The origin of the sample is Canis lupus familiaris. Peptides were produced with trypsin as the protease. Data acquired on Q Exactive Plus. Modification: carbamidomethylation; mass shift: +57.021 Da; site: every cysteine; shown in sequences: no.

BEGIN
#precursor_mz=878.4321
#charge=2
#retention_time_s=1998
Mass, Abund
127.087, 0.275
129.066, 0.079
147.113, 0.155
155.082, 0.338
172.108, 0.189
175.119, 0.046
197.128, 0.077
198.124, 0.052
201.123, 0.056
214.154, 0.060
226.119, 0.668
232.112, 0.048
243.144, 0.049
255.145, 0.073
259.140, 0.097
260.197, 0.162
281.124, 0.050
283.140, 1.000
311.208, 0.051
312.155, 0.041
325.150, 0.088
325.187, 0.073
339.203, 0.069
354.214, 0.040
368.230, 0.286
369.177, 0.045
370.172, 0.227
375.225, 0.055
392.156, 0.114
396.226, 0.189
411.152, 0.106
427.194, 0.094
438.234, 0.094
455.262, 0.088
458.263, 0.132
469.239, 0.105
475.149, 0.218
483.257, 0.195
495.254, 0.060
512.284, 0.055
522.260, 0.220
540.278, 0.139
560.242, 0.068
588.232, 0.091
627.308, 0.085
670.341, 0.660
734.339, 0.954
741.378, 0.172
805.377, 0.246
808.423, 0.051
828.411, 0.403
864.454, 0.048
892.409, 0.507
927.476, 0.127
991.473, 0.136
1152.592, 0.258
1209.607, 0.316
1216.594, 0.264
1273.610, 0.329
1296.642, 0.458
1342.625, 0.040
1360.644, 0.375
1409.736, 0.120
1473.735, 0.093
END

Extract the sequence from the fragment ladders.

A neutral mass of 1754.850 Da follows from the precursor at m/z 878.4321 with charge 2+.

Here is the y series, read from the C-terminus and starting from water plus a proton (19.018):
y1 147.113: +128.095 = K
y2 260.197: +113.084 = L/I
y3 375.225: +115.028 = D
y4 522.260: +147.035 = M(+15.99)
y6 734.339: +212.079 = a gap consistent with D + P
y7 805.377: +71.038 = A
y8 892.409: +87.032 = S
y9 991.473: +99.064 = V
y11 1216.594: +225.121 = a gap consistent with P + Q
y12 1273.610: +57.016 = G
y13 1360.644: +87.034 = S
y14 1473.735: +113.091 = L/I
How far from the last y ion to MH+? 282.12 = an unassigned stretch

The b series goes from the N-terminus, and its starting value is a proton (1.007):
b2 155.082: +154.075 = a gap consistent with G + P
b3 283.140: +128.058 = Q
b4 396.226: +113.086 = L/I
b5 483.257: +87.031 = S
b6 540.278: +57.021 = G
b 864.454: +324.176 = an unassigned stretch

Reading, N- to C-terminus: [154.075]QLSG[225.121]VSA[212.079]M(+15.99)DLK (unresolved stretches are given as masses). L = Leu or Ile.

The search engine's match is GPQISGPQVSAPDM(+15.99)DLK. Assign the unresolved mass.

The gap of 154.075 is GP, calculated 154.074.
The gap of 225.121 is PQ, calculated 225.111.
The gap of 212.079 is PD, calculated 212.080.
Peptide mass: 1754.851 Da (calculated).

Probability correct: 0.99
Peak identities: 147.113 = y(1), 260.197 = y(2), 375.225 = y(3), 522.260 = y(4), 734.339 = y(6), 805.377 = y(7), 892.409 = y(8), 991.473 = y(9), 1216.594 = y(11), 1273.610 = y(12), 1360.644 = y(13), 1473.735 = y(14), 155.082 = b(2), 283.140 = b(3), 396.226 = b(4), 483.257 = b(5), 540.278 = b(6), 864.454 = b(9), 458.263 = y(4)-CH4SO, 670.341 = y(6)-CH4SO, 741.378 = y(7)-CH4SO, 828.411 = y(8)-CH4SO, 927.476 = y(9)-CH4SO, 1152.592 = y(11)-CH4SO, 1209.607 = y(12)-CH4SO, 1296.642 = y(13)-CH4SO, 1342.625 = y(13)-H2O, 1409.736 = y(14)-CH4SO, 127.087 = a(2), 255.145 = a(3), 368.230 = a(4), 455.262 = a(5), 512.284 = a(6), 198.124 = int(PQ-CO), 201.123 = int(IS), 226.119 = int(PQ), 325.187 = int(PQV), 339.203 = int(PQI), 370.172 = int(SGPQ), 475.149 = int(PDM(+15.99)D), 588.232 = int(PDM(+15.99)DL)